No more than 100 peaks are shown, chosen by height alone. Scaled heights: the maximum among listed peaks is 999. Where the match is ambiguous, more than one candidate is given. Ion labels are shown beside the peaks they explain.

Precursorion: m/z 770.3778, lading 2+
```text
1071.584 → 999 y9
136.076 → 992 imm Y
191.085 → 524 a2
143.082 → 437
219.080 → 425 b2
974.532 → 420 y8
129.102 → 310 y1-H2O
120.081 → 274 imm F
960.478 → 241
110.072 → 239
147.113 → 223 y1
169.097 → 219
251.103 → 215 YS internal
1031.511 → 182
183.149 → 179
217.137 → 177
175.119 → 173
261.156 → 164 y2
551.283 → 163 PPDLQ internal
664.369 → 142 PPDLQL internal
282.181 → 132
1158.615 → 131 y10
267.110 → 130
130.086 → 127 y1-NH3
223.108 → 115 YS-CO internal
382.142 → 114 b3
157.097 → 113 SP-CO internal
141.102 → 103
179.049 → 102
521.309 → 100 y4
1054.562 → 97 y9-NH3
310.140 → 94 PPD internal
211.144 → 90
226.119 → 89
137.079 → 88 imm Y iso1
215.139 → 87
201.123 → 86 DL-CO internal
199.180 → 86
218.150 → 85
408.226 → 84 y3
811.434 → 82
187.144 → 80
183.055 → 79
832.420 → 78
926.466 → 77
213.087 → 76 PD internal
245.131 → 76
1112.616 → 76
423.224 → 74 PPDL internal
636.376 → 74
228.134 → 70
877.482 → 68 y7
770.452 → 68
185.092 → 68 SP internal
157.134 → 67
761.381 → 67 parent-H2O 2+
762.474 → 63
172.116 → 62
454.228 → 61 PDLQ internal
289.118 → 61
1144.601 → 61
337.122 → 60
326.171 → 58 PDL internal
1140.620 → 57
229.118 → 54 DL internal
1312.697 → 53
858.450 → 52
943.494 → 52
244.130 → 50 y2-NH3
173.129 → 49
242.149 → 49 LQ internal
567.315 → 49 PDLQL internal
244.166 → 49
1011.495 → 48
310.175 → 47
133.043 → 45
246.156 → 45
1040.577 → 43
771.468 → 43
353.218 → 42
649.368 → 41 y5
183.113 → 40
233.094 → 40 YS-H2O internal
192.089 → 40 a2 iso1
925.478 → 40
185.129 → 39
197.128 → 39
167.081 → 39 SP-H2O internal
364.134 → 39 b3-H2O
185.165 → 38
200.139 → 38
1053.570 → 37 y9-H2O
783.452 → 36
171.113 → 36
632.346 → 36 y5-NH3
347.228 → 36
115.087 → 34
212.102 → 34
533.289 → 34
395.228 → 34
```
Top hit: SMYSPPDLQLFNK
Confidence in the match: 0.99
Monoisotopic mass: 1538.7439 Da
Precursor error: -1.9 ppm
Matched intensity: 58%
Precursor neutral mass: 1538.741 Da
Order taken from the database: S1-M2, D7-L8

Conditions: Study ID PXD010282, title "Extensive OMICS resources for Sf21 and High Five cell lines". Species in the dataset: Spodoptera frugiperda and Trichoplusia ni. Sample conditions: strain: Sf21; material: cells; extract: tryptic peptides, high pH reversed-phase prefractionated; method: MaxQuant Andromeda peak list, HCD FTMS. The digest was prepared with trypsin. Charge deconvolution was applied to those fragments whose charge was readable.